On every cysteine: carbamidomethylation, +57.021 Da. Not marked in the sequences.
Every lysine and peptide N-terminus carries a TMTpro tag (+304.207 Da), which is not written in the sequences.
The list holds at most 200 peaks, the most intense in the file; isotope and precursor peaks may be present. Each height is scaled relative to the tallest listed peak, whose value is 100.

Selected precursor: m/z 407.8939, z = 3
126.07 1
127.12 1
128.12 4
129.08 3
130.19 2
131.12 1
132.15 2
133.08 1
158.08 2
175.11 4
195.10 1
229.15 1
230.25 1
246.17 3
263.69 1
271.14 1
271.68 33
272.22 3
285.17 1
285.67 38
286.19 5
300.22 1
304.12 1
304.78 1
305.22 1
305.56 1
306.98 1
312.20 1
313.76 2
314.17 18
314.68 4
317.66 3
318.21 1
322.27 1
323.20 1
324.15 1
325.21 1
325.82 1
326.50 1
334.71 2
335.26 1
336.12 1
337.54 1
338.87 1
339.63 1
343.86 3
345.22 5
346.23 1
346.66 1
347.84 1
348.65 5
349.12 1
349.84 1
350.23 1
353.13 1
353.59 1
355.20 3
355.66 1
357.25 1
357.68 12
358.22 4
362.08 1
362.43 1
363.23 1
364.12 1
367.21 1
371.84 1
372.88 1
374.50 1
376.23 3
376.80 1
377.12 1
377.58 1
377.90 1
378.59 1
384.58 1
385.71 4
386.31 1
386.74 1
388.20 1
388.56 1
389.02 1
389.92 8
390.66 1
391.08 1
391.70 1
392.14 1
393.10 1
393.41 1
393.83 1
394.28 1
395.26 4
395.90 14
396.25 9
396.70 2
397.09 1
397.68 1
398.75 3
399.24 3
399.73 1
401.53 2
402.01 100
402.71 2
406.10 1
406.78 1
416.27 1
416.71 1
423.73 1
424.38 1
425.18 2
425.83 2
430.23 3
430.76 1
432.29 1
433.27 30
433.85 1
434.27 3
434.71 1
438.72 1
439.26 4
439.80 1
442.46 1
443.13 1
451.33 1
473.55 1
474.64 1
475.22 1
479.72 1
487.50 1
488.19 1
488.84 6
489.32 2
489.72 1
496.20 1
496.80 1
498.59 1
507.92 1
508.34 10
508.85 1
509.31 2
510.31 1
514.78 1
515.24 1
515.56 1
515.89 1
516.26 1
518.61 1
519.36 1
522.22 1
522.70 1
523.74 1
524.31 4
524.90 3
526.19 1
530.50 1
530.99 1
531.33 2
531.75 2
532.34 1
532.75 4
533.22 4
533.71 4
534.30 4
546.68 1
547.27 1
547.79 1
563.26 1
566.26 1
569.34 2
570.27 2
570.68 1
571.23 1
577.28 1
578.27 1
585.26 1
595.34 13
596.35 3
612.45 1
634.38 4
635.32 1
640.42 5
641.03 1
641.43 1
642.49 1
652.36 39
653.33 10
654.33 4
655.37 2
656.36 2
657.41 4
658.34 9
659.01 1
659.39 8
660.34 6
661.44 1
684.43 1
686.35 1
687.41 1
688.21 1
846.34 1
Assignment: AGHGSYVAR
Posterior probability: 0.99
PTMs: only the fixed ones
Molecular formula: C47[13C]7H85N15[15N]2O15
Error: +1.0 ppm
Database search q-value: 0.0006
Protein: D-hydantoinase (KY5_6703, A0A291QJ36)
Residues: 449-457
Neutral mass: 1220.660 Da
Fragment matches: [(402.01, "parent-18^3+"), (652.36, "y6"), (285.67, "b3^2+"), (433.27, "b2"), (314.17, "b4^2+"), (595.34, "y5"), (357.68, "b5^2+"), (653.33, "y6 13C"), (508.34, "y4"), (488.84, "b7^2+"), (345.22, "y3"), (175.11, "y1"), (395.26, "y7^2+"), (439.26, "b6^2+"), (524.31, "b8^2+"), (634.38, "y6-18"), (376.23, "b1"), (596.35, "y5 13C"), (246.17, "y2"), (635.32, "y6-18 13C")]

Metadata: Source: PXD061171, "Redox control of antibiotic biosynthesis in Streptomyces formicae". Source species: Streptomyces formicae. Sample details: material: whole-cell biomass; medium: SFM agar; time: 5 days growth. Proteolysis was carried out with trypsin. Data were collected with CID fragmentation on Orbitrap Eclipse. Fragments were measured at unit resolution, so match them within 0.5 m/z.